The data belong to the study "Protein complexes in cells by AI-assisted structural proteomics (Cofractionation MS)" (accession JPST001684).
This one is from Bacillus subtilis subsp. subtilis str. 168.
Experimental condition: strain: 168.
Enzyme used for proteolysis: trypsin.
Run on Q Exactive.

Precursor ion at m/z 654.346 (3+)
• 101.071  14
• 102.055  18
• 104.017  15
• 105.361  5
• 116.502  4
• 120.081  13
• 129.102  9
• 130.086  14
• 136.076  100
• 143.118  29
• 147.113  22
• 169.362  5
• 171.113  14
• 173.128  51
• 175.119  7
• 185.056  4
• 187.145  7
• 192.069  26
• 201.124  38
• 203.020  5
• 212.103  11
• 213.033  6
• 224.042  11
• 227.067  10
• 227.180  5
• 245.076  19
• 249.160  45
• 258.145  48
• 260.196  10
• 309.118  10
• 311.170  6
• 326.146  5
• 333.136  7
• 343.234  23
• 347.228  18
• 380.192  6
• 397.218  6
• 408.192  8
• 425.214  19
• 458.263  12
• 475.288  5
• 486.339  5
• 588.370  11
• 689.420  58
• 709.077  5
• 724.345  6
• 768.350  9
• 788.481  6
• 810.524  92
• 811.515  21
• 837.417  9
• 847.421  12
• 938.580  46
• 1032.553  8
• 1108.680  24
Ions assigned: {"147.11": "y1 +K", "260.20": "y2 +I", "347.23": "y3 +S", "475.29": "y4 +Q", "588.37": "y5 +L", "689.42": "y6 +T", "788.48": "y7 +V", "1032.55": "y9 +DE", "129.10": "y1-H2O", "130.09": "y1-NH3", "458.26": "y4-NH3", "249.16": "a2", "326.15": "PNGG internal", "425.21": "PNGGV internal", "101.07": "imm. Q", "102.06": "imm. E", "136.08": "imm. Y"}
Top hit: LYPNGGVVEDEVTLQSIK (probable)
Mods: none
Molecular formula: C87H141N21O30
Calculated monoisotopic mass: 1960.0153 Da
Bonds covered: 8 of 17
Protein: DNA-directed RNA polymerase subunit beta (rpoB, P37870)
Organism: Bacillus subtilis